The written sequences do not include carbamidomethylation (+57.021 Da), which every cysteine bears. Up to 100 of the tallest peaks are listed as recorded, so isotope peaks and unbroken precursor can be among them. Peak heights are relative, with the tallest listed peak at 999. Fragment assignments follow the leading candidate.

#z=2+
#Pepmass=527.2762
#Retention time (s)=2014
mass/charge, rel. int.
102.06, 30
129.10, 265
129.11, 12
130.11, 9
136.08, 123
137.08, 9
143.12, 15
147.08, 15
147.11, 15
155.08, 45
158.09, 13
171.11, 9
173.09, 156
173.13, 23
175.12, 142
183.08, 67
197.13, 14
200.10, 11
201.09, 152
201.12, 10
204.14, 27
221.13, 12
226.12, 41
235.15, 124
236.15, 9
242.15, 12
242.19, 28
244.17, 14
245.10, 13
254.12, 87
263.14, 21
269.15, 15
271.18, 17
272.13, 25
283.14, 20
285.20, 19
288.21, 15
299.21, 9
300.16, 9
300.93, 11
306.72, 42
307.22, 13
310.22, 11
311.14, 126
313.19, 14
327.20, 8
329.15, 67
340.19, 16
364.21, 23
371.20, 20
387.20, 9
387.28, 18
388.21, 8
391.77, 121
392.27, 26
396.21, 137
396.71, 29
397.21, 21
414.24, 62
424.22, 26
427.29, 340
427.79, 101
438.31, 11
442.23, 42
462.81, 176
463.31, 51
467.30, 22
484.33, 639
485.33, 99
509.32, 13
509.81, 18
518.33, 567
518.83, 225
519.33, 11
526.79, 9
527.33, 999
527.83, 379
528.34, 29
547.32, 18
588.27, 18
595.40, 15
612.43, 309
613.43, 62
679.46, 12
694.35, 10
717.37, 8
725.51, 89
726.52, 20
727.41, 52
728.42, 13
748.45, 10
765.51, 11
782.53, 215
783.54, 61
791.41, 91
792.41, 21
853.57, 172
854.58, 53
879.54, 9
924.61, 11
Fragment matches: 147.11 = y1 +K | 204.14 = y2 +G | 547.32 = y5 +TLE | 694.35 = y6 +M[+15.9949] | 791.41 = y7 +P | 396.21 = y7++ | 263.14 = b2 +VY | 129.10 = y1-H2O | 727.41 = y7-CH4SO | 364.21 = y7-CH4SO++ | 387.20 = y7-H2O++ | 235.15 = a2 | 102.06 = imm(E) | 136.08 = imm(Y) | 130.11 = y1-H2O 13C | 137.08 = imm(Y) 13C | 236.15 = a2 13C | 396.71 = y7++ 13C | 397.21 = y7++ 13C2 | 728.42 = y7-CH4SO 13C | 792.41 = y7 13C
Peptide candidates:
#1 VYPM[+15.9949]TLEGK, probability 0.90
Elemental formula: C47H76N10O15S | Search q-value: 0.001
Apparently also in the isolation window: EAAGLKPVIR (2+), giving 175.12 = y1 | 201.09 = b2 | 272.13 = b3 | 288.21 = y2 | 329.15 = b4 | 387.28 = y3 | 442.23 = b5 | 484.33 = y4 | 612.43 = y5 | 725.51 = y6 | 782.53 = y7 | 853.57 = y8 | 879.54 = b9 | 924.61 = y9

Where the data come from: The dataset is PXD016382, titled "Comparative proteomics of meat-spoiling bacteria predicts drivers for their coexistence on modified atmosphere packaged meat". Recorded for this sample: material: bacterial cells; medium: meat simulation medium; time: exponential growth phase. Protease used: trypsin. Instrument: Q Exactive HF-X, HCD.